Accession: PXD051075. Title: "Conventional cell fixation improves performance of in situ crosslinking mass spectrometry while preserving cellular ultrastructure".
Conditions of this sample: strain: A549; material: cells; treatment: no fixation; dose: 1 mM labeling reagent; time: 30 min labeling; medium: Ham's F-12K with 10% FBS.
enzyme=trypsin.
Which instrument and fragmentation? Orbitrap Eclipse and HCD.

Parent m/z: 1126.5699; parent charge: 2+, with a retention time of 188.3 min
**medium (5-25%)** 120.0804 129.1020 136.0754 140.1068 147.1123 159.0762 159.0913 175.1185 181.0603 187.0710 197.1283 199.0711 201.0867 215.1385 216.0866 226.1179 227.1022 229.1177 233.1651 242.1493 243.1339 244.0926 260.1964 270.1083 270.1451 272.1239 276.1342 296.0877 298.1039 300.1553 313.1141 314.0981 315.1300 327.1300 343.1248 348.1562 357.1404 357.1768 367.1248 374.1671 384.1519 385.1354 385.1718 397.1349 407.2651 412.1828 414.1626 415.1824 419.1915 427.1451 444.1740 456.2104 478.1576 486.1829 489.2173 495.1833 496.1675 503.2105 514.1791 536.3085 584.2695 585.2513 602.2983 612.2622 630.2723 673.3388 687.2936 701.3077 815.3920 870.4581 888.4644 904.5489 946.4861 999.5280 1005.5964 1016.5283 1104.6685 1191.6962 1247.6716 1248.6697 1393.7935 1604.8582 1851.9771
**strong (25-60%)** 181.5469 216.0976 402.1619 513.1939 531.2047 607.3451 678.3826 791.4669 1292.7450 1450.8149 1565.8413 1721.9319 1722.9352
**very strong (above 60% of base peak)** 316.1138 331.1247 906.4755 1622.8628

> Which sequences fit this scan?
SQDAEVGDGTTSVTLLAAEFLK
Certainty: very high, 99%

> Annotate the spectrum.
m/z 1622.8628: y16
m/z 331.1247: b3
m/z 316.1138: internal DAE
m/z 216.0976: b2
m/z 678.3826: y6
m/z 402.1619: b4
m/z 531.2047: b5
m/z 1722.9352: y17 13C
m/z 607.3451: y5
m/z 791.4669: y7
m/z 1721.9319: y17
m/z 1450.8149: y14
m/z 1565.8413: y15
m/z 513.1939: b5-H2O
m/z 1292.7450: y12
m/z 1005.5964: y9
m/z 187.0710: internal DA
m/z 407.2651: y3
m/z 536.3085: y4
m/z 385.1354: b4-NH3
m/z 630.2723: b6
m/z 1393.7935: y13
m/z 1191.6962: y11
m/z 120.0804: imm(F)
m/z 313.1141: b3-H2O
m/z 201.0867: internal AE
m/z 415.1824: internal DAEV
m/z 904.5489: y8
m/z 314.0981: b3-NH3
m/z 159.0762: internal GT
m/z 147.1123: y1
m/z 244.0926: internal QD
m/z 503.2105: a5
m/z 129.1020: y1-H2O
m/z 1604.8582: y16-H2O
m/z 1104.6685: y10
m/z 260.1964: y2
m/z 374.1671: a4
m/z 215.1385: internal TL
m/z 199.0711: b2-NH3
m/z 348.1562: internal AEF
m/z 229.1177: internal EV
m/z 315.1300: internal QDA
m/z 612.2622: b6-H2O
m/z 272.1239: internal VGD
m/z 197.1283: internal TL-H2O
m/z 514.1791: b5-NH3
m/z 300.1553: internal AEV
m/z 384.1519: b4-H2O
m/z 444.1740: internal QDAE
m/z 419.1915: internal AAEF
m/z 298.1039: internal DAE-H2O
m/z 687.2936: b7
m/z 357.1768: internal AEVG

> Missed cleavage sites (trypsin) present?
None present.

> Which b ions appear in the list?
b2, b3, b4, b5, b6 and b7.